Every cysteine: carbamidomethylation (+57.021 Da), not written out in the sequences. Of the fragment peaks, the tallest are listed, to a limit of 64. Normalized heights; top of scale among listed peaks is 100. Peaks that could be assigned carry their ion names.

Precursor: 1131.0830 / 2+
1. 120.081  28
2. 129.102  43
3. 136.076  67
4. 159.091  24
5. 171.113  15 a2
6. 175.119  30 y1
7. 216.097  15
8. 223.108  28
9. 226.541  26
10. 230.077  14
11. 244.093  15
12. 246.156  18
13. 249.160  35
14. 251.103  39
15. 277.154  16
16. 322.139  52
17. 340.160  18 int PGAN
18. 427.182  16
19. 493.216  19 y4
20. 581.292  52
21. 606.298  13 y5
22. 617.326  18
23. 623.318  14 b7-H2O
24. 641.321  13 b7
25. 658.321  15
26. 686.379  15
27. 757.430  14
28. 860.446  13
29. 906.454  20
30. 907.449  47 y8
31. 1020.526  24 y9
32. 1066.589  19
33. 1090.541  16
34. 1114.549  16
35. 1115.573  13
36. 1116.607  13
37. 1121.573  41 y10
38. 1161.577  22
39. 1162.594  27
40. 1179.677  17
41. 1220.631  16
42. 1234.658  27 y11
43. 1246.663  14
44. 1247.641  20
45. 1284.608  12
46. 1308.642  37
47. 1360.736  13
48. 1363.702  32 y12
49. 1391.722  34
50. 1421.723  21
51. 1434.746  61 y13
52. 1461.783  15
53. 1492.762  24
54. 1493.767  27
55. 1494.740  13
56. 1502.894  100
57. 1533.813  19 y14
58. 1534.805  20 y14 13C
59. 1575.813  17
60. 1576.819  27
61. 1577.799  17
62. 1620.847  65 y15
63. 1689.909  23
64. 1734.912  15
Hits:
  TPGANSISVAELTIGLMIACSR, 0.99
PTMs: only the fixed ones
Calculated monoisotopic mass: 2260.1555 Da
Mass error: -1.8 ppm
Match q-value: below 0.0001
Protein: Phosphoglycerate dehydrogenase-like oxidoreductase (Ferpe_0341, H9UAD9)
Location: 92-113
Observed mass: 2260.151 Da
Termini: one end was not made by the enzyme
Stretches of unproven order: T1-I7, G15-M17, A19-S21

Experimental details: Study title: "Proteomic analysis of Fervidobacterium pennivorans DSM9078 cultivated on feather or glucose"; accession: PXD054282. The sample was prepared from Fervidobacterium pennivorans DSM 9078. Sample conditions: strain: DSM 9078; genome: CP003260. Cleaved with trypsin. MS/MS acquired on Orbitrap Exploris 480.